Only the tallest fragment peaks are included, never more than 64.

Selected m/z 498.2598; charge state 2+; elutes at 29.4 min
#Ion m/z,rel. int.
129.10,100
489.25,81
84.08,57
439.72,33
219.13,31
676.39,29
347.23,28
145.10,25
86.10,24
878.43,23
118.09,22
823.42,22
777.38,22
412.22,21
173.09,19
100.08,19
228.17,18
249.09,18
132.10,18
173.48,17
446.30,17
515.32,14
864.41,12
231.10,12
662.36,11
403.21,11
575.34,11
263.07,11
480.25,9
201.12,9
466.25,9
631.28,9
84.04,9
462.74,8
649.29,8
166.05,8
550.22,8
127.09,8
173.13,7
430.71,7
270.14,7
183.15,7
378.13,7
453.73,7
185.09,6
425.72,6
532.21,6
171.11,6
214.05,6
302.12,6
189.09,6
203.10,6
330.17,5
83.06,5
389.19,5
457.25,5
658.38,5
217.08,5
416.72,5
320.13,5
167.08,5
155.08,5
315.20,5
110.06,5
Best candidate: ATM[Oxidation]TEVKSL 0.99
Modifications: oxidation on M3
Backbone bonds with an ion: 8 of 8
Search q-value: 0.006
Taxon: Homo sapiens
Precursor neutral mass: 994.505 Da
Stretches of unproven order: none
Annotation:
immonium E-H2O: 84.04
immonium K-NH3: 84.08
immonium L/I: 86.10
y1: 132.10
a2: 145.10
b2-H2O: 155.08
b2: 173.09
y2-H2O: 201.12
TE-CO internal: 203.10
y2: 219.13
TE internal: 231.10
TM[Oxidation] internal: 249.09
b3-H2O: 302.12
b3: 320.13
TEV internal: 330.17
y3: 347.23
M[Oxidation]TE internal: 378.13
b7 2+: 389.19
y7-H2O 2+: 403.21
y7 2+: 412.22
y4: 446.30
y8-H2O 2+: 453.73
y8 2+: 462.74
precursor-H2O 2+: 489.25
b5-H2O: 532.21
b5: 550.22
y5: 575.34
b6-H2O: 631.28
b6: 649.29
y6-H2O: 658.38
y6: 676.39
b7: 777.38
y7: 823.42
b8: 864.41
Probably co-isolated: KVSTVM[Oxidation]DTV (2+), giving y1 118.09, b2 228.17, b3 315.20, b5 515.32, b6 662.36, b8 878.43

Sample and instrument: Sampled organism(s): Homo sapiens. Sample conditions: run type: fraction series; strain: SK-N-MC expressing HLA-A*02:01; material: cells; health: Ewing sarcoma; treatment: interferon gamma; dose: 100 IU/mL; time: 24 h; extract: HLA class I peptides (bb7.2 immunoprecipitation); fraction: 5. Keep in mind that nobody digested this sample with a protease before measuring it. Setup: Orbitrap Fusion, HCD.